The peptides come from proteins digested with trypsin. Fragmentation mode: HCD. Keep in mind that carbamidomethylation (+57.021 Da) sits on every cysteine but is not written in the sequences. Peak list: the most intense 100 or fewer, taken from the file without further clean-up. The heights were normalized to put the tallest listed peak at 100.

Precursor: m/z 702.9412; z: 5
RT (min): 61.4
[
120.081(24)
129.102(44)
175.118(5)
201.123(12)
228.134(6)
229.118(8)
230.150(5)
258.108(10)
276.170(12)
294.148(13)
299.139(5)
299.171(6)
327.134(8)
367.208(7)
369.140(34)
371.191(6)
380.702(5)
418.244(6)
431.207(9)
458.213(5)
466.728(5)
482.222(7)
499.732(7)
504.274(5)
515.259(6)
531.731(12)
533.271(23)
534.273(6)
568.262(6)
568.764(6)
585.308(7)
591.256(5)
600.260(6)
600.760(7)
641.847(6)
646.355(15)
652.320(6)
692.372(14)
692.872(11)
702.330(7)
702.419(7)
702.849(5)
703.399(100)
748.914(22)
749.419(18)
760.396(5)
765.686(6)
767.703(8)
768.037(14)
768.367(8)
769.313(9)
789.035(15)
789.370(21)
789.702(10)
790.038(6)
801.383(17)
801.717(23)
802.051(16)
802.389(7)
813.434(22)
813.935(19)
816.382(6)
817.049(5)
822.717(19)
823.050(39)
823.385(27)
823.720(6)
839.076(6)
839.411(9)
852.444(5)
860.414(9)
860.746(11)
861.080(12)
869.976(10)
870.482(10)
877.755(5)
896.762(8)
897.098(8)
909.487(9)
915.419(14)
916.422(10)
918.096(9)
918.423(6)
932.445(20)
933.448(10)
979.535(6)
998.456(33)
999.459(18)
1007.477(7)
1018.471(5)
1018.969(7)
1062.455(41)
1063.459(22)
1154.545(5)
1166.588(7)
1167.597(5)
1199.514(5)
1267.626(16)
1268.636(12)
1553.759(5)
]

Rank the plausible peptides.
* FKAADLNGDLTATREEFTAFLHPEEFEHM[+15.9949]K - 99%

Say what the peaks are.
120.08 (immonium F); 129.10 (y1-H2O); 230.15 (y2-CH4SO); 258.11 (internal AAD); 276.17 (b2); 294.15 (y2); 367.21 (y3-CH4SO); 371.19 (internal AADL); 380.70 (b7^2); 418.24 (b4); 431.21 (y3); 458.21 (b9-NH3^2); 466.73 (b9^2); 499.73 (y8-CH4SO^2); 515.26 (b5-H2O); 531.73 (y8^2); 533.27 (b5); 534.27 (b5 isotope); 568.26 (y9-CH4SO^2); 568.76 (y9-CH4SO^2 isotope); 591.26 (y9-H2O^2); 600.26 (y9^2); 600.76 (y9^2 isotope); 646.36 (b6); 760.40 (b7); 769.31 (internal PEEFEH); 789.04 (y19^3); 789.37 (y19^3 isotope); 789.70 (y19^3 2nd isotope); 790.04 (y19^3 3rd isotope); 816.38 (y13^2); 822.72 (y20^3); 823.05 (y20^3 isotope); 823.39 (y20^3 2nd isotope); 823.72 (y20^3 3rd isotope); 860.41 (y21^3); 860.75 (y21^3 isotope); 861.08 (y21^3 2nd isotope); 915.42 (b9-NH3); 916.42 (b9-NH3 isotope); 932.45 (b9); 933.45 (b9 isotope); 998.46 (y8-CH4SO); 999.46 (y8-CH4SO isotope); 1062.46 (y8); 1063.46 (y8 isotope); 1199.51 (y9)

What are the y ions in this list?
y2, y3, y8, y9, y13, y19, y20 and y21.

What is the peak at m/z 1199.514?
m/z 1199.514 is due to y9, that is, the last 9 residues (HPEEFEHMK), charge 1+.

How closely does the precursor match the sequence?
Error in ppm: +3.8 (calculated m/z 702.9385).

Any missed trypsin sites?
2, located after K2 and R14.